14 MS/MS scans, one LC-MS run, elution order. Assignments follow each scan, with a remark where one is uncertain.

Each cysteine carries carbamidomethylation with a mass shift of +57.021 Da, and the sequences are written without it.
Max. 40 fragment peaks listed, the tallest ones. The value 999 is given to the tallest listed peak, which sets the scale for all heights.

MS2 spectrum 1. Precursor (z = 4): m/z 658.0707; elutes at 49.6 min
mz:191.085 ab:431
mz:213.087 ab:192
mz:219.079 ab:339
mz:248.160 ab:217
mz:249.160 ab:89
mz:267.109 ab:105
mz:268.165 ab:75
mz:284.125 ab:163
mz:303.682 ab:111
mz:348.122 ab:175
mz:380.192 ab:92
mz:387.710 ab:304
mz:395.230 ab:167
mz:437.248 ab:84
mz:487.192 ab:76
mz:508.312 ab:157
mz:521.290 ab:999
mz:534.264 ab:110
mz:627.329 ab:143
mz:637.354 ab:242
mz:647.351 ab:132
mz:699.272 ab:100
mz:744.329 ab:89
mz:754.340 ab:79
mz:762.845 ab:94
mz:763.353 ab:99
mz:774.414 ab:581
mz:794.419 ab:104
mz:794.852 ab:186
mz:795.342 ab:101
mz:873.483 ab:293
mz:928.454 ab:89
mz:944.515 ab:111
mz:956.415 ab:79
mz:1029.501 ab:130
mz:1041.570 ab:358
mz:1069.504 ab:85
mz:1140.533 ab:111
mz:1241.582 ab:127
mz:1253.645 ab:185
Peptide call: M(+15.99)AETALKEHGYEPDPAVHEIFTK (99%)
Modifications: oxidation on M1 | Elemental formula: C117H177N29O38S | Bonds covered: 11 of 22
Assigned peaks:
| m/z | ion |
|---|---|
| 248.16 | y2+ |
| 395.23 | y3+ |
| 508.31 | y4+ |
| 637.35 | y5+ |
| 774.41 | y6+ |
| 387.71 | y6++ |
| 873.48 | y7+ |
| 437.25 | y7++ |
| 944.52 | y8+ |
| 1041.57 | y9+ |
| 521.29 | y9++ |
| 1253.65 | y11+ |
| 627.33 | y11++ |
| 219.08 | b2+ |
| 348.12 | b3+ |
| 794.85 | b14++ |
| 284.13 | b3-CH4SO+ |
| 191.09 | a2+ |
| 213.09 | internal-PD |
| 267.11 | internal-EH |
| 268.17 | internal-PAV |
| 380.19 | internal-HEI |
| 487.19 | internal-EHGY |
| 534.26 | internal-PAVHE |
| 647.35 | internal-PAVHEI |

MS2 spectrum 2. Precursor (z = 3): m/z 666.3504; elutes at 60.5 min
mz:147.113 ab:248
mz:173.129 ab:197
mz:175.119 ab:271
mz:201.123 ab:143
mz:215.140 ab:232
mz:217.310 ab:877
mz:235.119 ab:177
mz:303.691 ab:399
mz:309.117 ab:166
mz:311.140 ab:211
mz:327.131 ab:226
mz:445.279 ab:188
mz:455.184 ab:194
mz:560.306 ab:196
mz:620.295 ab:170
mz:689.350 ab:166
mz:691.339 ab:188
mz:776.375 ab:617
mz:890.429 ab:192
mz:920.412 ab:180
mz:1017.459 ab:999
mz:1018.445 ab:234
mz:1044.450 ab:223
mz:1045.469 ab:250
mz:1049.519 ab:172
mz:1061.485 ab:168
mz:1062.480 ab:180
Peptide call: IKFYIATVGNNSEDAQVK (90%)
Modifications: none | Elemental formula: C89H141N23O29 | Bonds covered: 7 of 17
Assigned peaks:
| m/z | ion |
|---|---|
| 147.11 | y1+ |
| 445.28 | y4+ |
| 560.31 | y5+ |
| 689.35 | y6+ |
| 776.38 | y7+ |
| 890.43 | y8+ |
| 1061.49 | y10+ |
| 1044.45 | y10-NH3+ |
| 1062.48 | y10+ M+1 |

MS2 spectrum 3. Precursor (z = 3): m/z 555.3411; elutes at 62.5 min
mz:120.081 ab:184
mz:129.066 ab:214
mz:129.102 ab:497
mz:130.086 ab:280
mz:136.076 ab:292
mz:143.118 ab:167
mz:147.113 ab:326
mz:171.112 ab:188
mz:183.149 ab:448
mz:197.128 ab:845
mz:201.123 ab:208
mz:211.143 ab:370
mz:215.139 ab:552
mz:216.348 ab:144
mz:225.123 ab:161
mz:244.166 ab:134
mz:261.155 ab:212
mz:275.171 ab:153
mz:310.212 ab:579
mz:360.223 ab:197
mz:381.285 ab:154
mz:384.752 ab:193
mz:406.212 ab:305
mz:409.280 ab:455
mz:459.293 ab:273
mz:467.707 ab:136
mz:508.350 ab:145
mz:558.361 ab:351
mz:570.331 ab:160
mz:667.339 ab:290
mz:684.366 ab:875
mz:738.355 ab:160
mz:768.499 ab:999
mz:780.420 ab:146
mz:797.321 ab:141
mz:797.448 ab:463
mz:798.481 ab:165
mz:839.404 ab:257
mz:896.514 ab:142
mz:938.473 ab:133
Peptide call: KALEQNLVPIVVVNK (99%)
Modifications: none | Elemental formula: C76H134N20O21 | Bonds covered: 9 of 14
Assigned peaks:
| m/z | ion |
|---|---|
| 147.11 | y1+ |
| 261.16 | y2+ |
| 360.22 | y3+ |
| 459.29 | y4+ |
| 558.36 | y5+ |
| 768.50 | y7+ |
| 384.75 | y7++ |
| 570.33 | b5+ |
| 684.37 | b6+ |
| 797.45 | b7+ |
| 896.51 | b8+ |
| 129.10 | y1-H2O+ |
| 130.09 | y1-NH3+ |
| 667.34 | b6-NH3+ |
| 780.42 | b7-NH3+ |
| 183.15 | internal-PI-CO |
| 197.13 | internal-VP |
| 211.14 | internal-PI |
| 310.21 | internal-LVP |
| 409.28 | internal-VPIV |
| 508.35 | internal-PIVVV |

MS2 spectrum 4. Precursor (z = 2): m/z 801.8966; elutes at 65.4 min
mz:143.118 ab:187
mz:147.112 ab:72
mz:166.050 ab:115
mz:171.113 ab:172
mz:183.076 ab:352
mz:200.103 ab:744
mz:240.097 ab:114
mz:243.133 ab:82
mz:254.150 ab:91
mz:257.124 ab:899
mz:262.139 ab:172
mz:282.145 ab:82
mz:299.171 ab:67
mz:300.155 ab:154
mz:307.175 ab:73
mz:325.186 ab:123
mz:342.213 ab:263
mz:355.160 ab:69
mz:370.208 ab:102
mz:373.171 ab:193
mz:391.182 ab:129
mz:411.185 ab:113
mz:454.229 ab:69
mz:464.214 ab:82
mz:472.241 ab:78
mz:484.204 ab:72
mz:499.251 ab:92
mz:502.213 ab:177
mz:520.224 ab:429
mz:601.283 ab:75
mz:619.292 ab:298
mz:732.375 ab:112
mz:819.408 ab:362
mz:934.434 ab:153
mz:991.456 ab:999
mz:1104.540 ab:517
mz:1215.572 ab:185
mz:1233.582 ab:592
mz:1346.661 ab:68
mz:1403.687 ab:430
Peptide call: AQGIEIGDSLVEEDK (99%)
Modifications: none | Elemental formula: C67H111N17O28 | Bonds covered: 13 of 14
Assigned peaks:
| m/z | ion |
|---|---|
| 147.11 | y1+ |
| 262.14 | y2+ |
| 391.18 | y3+ |
| 520.22 | y4+ |
| 619.29 | y5+ |
| 732.38 | y6+ |
| 819.41 | y7+ |
| 934.43 | y8+ |
| 991.46 | y9+ |
| 1104.54 | y10+ |
| 1233.58 | y11+ |
| 1346.66 | y12+ |
| 1403.69 | y13+ |
| 200.10 | b2+ |
| 257.12 | b3+ |
| 370.21 | b4+ |
| 499.25 | b5+ |
| 373.17 | y3-H2O+ |
| 502.21 | y4-H2O+ |
| 601.28 | y5-H2O+ |
| 1215.57 | y11-H2O+ |
| 183.08 | b2-NH3+ |
| 240.10 | b3-NH3+ |
| 342.21 | a4+ |
| 143.12 | internal-GI-CO |
| 171.11 | internal-GI |
| 243.13 | internal-IE |
| 282.15 | internal-GIE-H2O |
| 299.17 | internal-QGI |
| 300.16 | internal-GIE |

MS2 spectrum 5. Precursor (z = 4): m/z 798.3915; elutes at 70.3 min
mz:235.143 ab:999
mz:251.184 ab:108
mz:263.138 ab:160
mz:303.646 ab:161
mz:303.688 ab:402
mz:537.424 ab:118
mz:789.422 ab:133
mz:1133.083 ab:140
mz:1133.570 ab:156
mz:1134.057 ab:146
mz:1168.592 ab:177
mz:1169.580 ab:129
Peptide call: YVDDFSQAGADIMTVHVEATHHIHGALQK (60%)
Assigned peaks:
| m/z | ion |
|---|---|
| 789.42 | y14++ |
| 1133.08 | y21++ |
| 1168.59 | y22++ |
| 263.14 | b2+ |
| 235.14 | a2+ |

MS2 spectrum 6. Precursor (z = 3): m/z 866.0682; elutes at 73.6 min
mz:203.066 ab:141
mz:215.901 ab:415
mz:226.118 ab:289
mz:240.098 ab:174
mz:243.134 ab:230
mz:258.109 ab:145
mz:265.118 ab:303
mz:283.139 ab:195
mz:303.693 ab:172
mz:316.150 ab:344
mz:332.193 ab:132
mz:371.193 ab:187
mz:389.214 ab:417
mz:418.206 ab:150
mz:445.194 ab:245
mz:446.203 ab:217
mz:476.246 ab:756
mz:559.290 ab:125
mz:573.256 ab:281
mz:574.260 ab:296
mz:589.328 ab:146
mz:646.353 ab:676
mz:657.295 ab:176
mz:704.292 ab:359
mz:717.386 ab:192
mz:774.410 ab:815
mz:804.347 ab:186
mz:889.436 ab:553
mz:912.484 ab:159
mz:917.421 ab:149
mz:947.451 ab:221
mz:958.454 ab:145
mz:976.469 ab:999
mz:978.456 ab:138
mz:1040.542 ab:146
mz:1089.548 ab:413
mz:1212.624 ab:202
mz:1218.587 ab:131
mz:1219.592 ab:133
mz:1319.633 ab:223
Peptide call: SDIEQMPQGYQTELSDGAGISGGQK (99%)
Modifications: none | Elemental formula: C107H170N30O43S | Bonds covered: 17 of 24
Assigned peaks:
| m/z | ion |
|---|---|
| 332.19 | y3+ |
| 389.21 | y4+ |
| 476.25 | y5+ |
| 589.33 | y6+ |
| 646.35 | y7+ |
| 717.39 | y8+ |
| 774.41 | y9+ |
| 889.44 | y10+ |
| 976.47 | y11+ |
| 1089.55 | y12+ |
| 1218.59 | y13+ |
| 1319.63 | y14+ |
| 203.07 | b2+ |
| 316.15 | b3+ |
| 445.19 | b4+ |
| 573.26 | b5+ |
| 704.29 | b6+ |
| 958.45 | y11-H2O+ |
| 226.12 | internal-PQ |
| 240.10 | internal-EQ-H2O |
| 243.13 | internal-IE |
| 258.11 | internal-EQ |
| 283.14 | internal-PQG |
| 371.19 | internal-IEQ |
| 446.20 | internal-PQGY |
| 574.26 | internal-PQGYQ |
| 1219.59 | y13+ M+1 |

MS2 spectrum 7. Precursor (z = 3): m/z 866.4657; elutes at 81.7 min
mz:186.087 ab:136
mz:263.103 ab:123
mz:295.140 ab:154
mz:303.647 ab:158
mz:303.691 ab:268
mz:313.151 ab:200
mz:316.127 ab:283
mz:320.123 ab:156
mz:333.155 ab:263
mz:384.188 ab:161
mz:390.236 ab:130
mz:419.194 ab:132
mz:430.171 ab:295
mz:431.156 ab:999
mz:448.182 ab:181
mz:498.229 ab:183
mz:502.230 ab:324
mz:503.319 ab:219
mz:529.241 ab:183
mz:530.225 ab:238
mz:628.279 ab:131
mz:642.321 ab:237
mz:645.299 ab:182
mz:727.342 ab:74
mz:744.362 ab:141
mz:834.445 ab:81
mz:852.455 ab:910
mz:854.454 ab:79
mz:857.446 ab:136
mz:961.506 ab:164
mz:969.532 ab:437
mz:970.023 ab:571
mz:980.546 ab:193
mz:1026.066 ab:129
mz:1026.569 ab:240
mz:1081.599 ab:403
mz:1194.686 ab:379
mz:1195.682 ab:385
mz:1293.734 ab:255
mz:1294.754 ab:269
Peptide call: QGFDVLPSQANFVLTKPHDLATAK (99%)
Modifications: none | Elemental formula: C118H185N31O35 | Bonds covered: 11 of 23
Assigned peaks:
| m/z | ion |
|---|---|
| 390.24 | y4+ |
| 503.32 | y5+ |
| 852.46 | y8+ |
| 980.55 | y9+ |
| 1081.60 | y10+ |
| 1194.69 | y11+ |
| 969.53 | y18++ |
| 1026.07 | y19++ |
| 186.09 | b2+ |
| 333.16 | b3+ |
| 448.18 | b4+ |
| 834.45 | y8-H2O+ |
| 316.13 | b3-NH3+ |
| 430.17 | b4-H2O+ |
| 431.16 | b4-NH3+ |
| 529.24 | b5-H2O+ |
| 530.23 | b5-NH3+ |
| 642.32 | b6-H2O+ |
| 263.10 | internal-FD |
| 295.14 | internal-PSQ-H2O |
| 313.15 | internal-PSQ |
| 320.12 | internal-GFD |
| 384.19 | internal-PSQA |
| 419.19 | internal-GFDV |
| 498.23 | internal-PSQAN |
| 645.30 | internal-PSQANF |
| 1026.57 | y19++ M+1 |
| 1195.68 | y11+ M+1 |

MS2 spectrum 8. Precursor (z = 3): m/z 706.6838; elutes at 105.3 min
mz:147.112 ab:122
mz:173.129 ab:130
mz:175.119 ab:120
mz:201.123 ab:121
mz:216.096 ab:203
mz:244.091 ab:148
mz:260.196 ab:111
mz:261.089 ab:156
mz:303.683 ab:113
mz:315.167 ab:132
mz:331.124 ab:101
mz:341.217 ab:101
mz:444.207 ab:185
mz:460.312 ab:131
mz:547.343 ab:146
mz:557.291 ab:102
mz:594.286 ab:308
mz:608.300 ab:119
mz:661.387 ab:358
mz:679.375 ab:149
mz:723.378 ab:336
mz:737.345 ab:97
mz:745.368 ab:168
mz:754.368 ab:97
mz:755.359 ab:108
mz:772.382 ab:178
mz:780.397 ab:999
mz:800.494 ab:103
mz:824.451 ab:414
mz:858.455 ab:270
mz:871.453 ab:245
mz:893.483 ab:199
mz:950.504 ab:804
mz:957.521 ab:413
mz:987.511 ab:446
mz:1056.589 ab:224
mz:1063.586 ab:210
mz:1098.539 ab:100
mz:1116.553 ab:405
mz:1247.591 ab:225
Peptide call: VTNEITNVMEYYNSSLIK (99%)
Modifications: none | Elemental formula: C93H148N22O32S | Bonds covered: 14 of 17
Assigned peaks:
| m/z | ion |
|---|---|
| 147.11 | y1+ |
| 260.20 | y2+ |
| 460.31 | y4+ |
| 547.34 | y5+ |
| 661.39 | y6+ |
| 824.45 | y7+ |
| 987.51 | y8+ |
| 1116.55 | y9+ |
| 1247.59 | y10+ |
| 201.12 | b2+ |
| 315.17 | b3+ |
| 444.21 | b4+ |
| 557.29 | b5+ |
| 772.38 | b7+ |
| 871.45 | b8+ |
| 1098.54 | y9-H2O+ |
| 754.37 | b7-H2O+ |
| 755.36 | b7-NH3+ |
| 173.13 | a2+ |
| 216.10 | internal-TN |
| 244.09 | internal-NE |
| 261.09 | internal-ME |
Likely interfering peptide: IKSDSDVLVVIGIGGSYLGAR, 3+, precursor 707.06. Ions: y1+ 175.12, y7+ 723.38, b7+ 745.37, y8+ 780.40, b8+ 858.46, y9+ 893.48, y10+ 950.50, b9+ 957.52, b10+ 1056.59, y11+ 1063.59

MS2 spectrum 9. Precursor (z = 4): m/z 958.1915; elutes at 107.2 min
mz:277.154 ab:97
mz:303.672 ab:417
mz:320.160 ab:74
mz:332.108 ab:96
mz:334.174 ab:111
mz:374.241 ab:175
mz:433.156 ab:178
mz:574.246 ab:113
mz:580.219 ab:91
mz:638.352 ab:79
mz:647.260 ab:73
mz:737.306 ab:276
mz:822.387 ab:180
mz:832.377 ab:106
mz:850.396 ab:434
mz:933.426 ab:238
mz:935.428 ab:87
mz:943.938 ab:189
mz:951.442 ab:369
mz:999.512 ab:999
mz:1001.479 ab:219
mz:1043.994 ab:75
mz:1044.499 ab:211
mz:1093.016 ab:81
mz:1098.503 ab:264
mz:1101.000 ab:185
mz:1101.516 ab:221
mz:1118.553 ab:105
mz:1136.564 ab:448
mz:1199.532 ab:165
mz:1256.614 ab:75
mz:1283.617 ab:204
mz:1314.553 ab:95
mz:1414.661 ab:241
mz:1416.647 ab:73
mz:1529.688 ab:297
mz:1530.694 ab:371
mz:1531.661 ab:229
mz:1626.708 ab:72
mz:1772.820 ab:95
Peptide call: GKSEGDYITFTDTDVNSLDEIDMFHPTYTYINK (90%)
Modifications: none | Elemental formula: C170H249N39O60S | Bonds covered: 15 of 32
Assigned peaks:
| m/z | ion |
|---|---|
| 374.24 | y3+ |
| 638.35 | y5+ |
| 999.51 | y8+ |
| 1136.56 | y9+ |
| 1283.62 | y10+ |
| 1414.66 | y11+ |
| 1529.69 | y12+ |
| 943.94 | y15++ |
| 1043.99 | y17++ |
| 1101.00 | y18++ |
| 574.25 | b6+ |
| 737.31 | b7+ |
| 850.40 | b8+ |
| 951.44 | b9+ |
| 1098.50 | b10+ |
| 1118.55 | y9-H2O+ |
| 935.43 | y15-NH3++ |
| 832.38 | b8-H2O+ |
| 933.43 | b9-H2O+ |
| 1199.53 | b22-H2O++ |
| 277.15 | internal-YI |
| 332.11 | internal-DTD |
| 433.16 | internal-TDTD |
| 1530.69 | y12+ M+1 |

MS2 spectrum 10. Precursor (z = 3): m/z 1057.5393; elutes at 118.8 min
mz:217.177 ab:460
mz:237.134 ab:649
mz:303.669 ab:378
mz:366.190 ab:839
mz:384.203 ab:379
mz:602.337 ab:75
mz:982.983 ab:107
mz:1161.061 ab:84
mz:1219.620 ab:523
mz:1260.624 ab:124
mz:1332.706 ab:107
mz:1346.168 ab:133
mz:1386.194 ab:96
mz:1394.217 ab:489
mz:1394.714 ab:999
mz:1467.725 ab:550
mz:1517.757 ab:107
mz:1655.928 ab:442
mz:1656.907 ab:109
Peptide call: HVFPGLTVLENLEMGAFLSNNREENLAR (60%)
Assigned peaks:
| m/z | ion |
|---|---|
| 602.34 | y5+ |
| 366.19 | y6++ |
| 1260.62 | y22++ |
| 1394.22 | y25++ |
| 1467.73 | y26++ |
| 237.13 | b2+ |
| 384.20 | b3+ |
| 1394.71 | y25++ M+1 |

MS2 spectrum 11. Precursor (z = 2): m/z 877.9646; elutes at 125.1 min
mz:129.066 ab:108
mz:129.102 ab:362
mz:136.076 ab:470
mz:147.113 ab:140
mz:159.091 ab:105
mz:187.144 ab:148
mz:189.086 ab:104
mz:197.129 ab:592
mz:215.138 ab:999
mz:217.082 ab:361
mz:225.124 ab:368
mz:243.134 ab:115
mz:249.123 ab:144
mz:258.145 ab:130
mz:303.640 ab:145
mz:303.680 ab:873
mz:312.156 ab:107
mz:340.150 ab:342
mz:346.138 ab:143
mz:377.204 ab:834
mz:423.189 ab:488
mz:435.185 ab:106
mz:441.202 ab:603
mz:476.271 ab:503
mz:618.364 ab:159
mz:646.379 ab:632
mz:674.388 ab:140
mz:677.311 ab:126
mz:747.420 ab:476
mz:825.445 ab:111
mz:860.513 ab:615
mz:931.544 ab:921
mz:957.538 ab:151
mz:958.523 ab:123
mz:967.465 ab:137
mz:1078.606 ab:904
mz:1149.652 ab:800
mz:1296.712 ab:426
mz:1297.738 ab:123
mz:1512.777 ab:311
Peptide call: EIDTFAFALTGLVTEK (99%)
Modifications: none | Elemental formula: C81H127N17O26 | Bonds covered: 11 of 15
Assigned peaks:
| m/z | ion |
|---|---|
| 147.11 | y1+ |
| 377.20 | y3+ |
| 476.27 | y4+ |
| 646.38 | y6+ |
| 747.42 | y7+ |
| 860.51 | y8+ |
| 931.54 | y9+ |
| 1078.61 | y10+ |
| 1149.65 | y11+ |
| 1296.71 | y12+ |
| 1512.78 | y14+ |
| 243.13 | b2+ |
| 677.31 | b6+ |
| 129.10 | y1-H2O+ |
| 258.15 | y2-H2O+ |
| 225.12 | b2-H2O+ |
| 340.15 | b3-H2O+ |
| 441.20 | b4-H2O+ |
| 215.14 | a2+ |
| 189.09 | internal-DT-CO |
| 217.08 | internal-DT |
| 249.12 | internal-TF |
| 435.19 | internal-DTFA |

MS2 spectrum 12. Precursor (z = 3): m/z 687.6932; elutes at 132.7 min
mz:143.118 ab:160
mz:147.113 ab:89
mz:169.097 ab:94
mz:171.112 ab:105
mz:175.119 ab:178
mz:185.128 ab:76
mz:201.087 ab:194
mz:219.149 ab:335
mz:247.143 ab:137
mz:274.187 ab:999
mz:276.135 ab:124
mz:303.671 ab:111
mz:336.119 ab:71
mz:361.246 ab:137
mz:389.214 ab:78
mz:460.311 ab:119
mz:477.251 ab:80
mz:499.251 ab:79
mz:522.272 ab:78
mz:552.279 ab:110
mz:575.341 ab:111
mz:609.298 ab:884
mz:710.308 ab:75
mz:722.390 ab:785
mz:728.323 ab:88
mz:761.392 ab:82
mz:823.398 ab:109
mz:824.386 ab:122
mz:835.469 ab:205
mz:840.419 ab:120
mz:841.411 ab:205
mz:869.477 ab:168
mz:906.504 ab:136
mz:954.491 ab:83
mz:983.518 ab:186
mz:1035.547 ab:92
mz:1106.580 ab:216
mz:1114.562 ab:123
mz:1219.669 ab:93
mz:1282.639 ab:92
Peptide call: FVAGFIGSPAMNFFDVTIK (90%)
Modifications: none | Elemental formula: C99H145N21O25S | Bonds covered: 10 of 18
Assigned peaks:
| m/z | ion |
|---|---|
| 147.11 | y1+ |
| 361.25 | y3+ |
| 460.31 | y4+ |
| 575.34 | y5+ |
| 869.48 | y7+ |
| 983.52 | y8+ |
| 1114.56 | y9+ |
| 1282.64 | y11+ |
| 247.14 | b2+ |
| 522.27 | b5+ |
| 761.39 | b8-H2O+ |
| 219.15 | a2+ |
| 276.14 | internal-AGF |

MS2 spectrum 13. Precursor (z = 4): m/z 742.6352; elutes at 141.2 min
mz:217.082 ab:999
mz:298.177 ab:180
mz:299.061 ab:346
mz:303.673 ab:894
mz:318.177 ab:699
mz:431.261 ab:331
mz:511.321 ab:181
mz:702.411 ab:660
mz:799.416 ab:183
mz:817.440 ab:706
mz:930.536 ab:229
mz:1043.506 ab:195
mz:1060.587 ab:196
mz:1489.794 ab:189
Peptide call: TTLFNLLTGVYEPSEGSVELDGTLLNGK (60%)
Assigned peaks:
| m/z | ion |
|---|---|
| 318.18 | y3+ |
| 431.26 | y4+ |
| 702.41 | y7+ |
| 817.44 | y8+ |
| 930.54 | y9+ |
| 1060.59 | b10+ |
| 298.18 | b3-H2O+ |
| 217.08 | internal-SE |

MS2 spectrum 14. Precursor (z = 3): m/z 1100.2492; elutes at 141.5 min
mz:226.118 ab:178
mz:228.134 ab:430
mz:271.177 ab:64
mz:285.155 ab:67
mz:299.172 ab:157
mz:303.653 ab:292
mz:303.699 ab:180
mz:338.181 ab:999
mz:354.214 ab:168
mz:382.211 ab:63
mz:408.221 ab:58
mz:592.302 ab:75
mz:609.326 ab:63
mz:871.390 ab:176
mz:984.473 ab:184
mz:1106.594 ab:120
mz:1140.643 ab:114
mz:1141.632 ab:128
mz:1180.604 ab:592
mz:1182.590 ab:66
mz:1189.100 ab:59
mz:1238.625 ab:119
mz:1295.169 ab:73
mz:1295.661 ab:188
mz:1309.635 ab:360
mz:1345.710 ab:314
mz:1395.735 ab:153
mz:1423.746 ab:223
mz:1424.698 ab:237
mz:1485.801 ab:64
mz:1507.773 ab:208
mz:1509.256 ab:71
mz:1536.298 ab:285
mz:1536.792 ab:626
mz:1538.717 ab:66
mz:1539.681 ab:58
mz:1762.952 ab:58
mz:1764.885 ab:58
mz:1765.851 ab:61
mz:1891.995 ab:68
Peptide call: NIGPAGVTIVIVREDLLNDEPVLSSMLDYR (99%)
Modifications: none | Elemental formula: C145H240N38O47S | Bonds covered: 16 of 29
Assigned peaks:
| m/z | ion |
|---|---|
| 338.18 | y2+ |
| 871.39 | y7+ |
| 984.47 | y8+ |
| 1180.60 | y10+ |
| 1309.64 | y11+ |
| 1424.70 | y12+ |
| 1538.72 | y13+ |
| 1764.89 | y15+ |
| 1189.10 | y20++ |
| 1238.63 | y21++ |
| 1295.17 | y22++ |
| 1345.71 | y23++ |
| 1507.77 | y27++ |
| 1536.30 | y28++ |
| 228.13 | b2+ |
| 285.16 | b3+ |
| 382.21 | b4+ |
| 609.33 | b7+ |
| 1423.75 | b27++ |
| 592.30 | b7-NH3+ |
| 354.21 | a4+ |
| 226.12 | internal-GPA |
| 1295.66 | y22++ M+1 |
| 1536.79 | y28++ M+1 |

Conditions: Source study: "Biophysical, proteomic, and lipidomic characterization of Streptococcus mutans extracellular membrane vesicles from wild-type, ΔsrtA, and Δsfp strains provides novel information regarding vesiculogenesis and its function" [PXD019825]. Species of origin: Streptococcus mutans serotype C. Conditions of this sample: material: cytoplasmic membrane; medium: Terleckyj defined medium; genotype: wild type. Protein cleavage by trypsin. Which instrument? Q Exactive HF.